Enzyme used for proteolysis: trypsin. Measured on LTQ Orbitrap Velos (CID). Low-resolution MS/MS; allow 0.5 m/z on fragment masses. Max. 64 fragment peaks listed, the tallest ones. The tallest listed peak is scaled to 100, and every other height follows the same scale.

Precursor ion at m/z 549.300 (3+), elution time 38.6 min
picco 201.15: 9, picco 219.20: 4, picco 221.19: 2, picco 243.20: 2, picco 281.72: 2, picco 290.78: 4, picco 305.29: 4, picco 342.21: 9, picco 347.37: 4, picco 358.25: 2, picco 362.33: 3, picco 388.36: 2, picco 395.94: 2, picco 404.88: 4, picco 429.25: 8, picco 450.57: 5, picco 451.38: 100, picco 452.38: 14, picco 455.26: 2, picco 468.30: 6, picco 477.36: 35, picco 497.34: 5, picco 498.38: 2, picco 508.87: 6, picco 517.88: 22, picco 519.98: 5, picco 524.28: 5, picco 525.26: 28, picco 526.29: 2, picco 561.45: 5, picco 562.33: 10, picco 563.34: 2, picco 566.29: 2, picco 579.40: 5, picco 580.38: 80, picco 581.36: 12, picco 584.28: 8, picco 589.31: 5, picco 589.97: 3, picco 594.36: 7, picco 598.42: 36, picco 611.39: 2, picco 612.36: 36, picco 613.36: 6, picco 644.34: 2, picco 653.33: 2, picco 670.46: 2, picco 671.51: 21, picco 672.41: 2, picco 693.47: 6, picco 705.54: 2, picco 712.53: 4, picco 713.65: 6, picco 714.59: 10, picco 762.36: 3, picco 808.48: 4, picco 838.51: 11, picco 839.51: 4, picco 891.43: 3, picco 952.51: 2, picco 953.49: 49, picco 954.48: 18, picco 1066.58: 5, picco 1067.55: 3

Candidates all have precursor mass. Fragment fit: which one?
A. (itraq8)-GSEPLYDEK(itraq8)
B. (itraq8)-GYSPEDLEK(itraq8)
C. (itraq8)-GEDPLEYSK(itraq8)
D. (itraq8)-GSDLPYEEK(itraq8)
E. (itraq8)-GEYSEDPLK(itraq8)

Which one? B, (itraq8)-GYSPEDLEK(itraq8). In terms of matched b and y ions, the counts are 6 for A, 15 for B, 2 for C, 5 for D and 3 for E.

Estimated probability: 99%
Fragment ions: 290.78 y2++, 362.33 b1, 404.88 y4++, 451.38 y1, 452.38 y1 iso1, 468.30 b6-H2O++, 477.36 b6++, 497.34 a2, 517.88 y6++, 525.26 b2, 526.29 b2 iso1, 561.45 y7++, 562.33 y2-H2O, 580.38 y2, 581.36 y2 iso1, 584.28 a3, 589.31 b8-H2O++, 594.36 b3-H2O, 598.42 b8++, 612.36 b3, 613.36 b3 iso1, 693.47 y3, 808.48 y4, 838.51 b5, 839.51 b5 iso1, 953.49 b6, 954.48 b6 iso1, 1066.58 b7, 1067.55 b7 iso1